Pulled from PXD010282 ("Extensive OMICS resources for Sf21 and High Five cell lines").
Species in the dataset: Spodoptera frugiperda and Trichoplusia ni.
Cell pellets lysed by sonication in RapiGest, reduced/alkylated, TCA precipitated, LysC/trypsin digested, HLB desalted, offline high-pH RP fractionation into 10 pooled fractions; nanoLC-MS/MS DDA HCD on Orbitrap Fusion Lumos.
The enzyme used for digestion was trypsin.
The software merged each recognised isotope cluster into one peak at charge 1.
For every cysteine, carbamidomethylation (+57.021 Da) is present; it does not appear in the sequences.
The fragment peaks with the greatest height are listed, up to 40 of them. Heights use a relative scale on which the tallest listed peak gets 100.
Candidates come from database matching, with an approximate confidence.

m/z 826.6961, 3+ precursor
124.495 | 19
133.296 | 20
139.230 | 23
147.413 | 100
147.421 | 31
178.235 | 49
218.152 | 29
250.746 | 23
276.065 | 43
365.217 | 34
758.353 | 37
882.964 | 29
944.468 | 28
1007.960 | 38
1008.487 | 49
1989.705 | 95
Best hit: CDSTPSRAPDMTSQSVMDFFAK (good)
PTMs: only the fixed ones | Formula: C103H160N28O37S3 | Monoisotopic mass: 2477.0661 Da | Intensity explained: 32% | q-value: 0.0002 | From protein: mRNA-decapping enzyme 1A (LOC113499084, A0A7E5W3M3) | Organism: Trichoplusia ni | Measured neutral mass: 2477.066 Da | Order taken from the database: C1-D2, S3-T4, P5-Q14, S15-V16, M17-F19, A21-K22
Ion assignments:
218.152 → y2
276.065 → b2
365.217 → y3
758.353 → y6
944.468 → y8
1007.960 → y18²⁺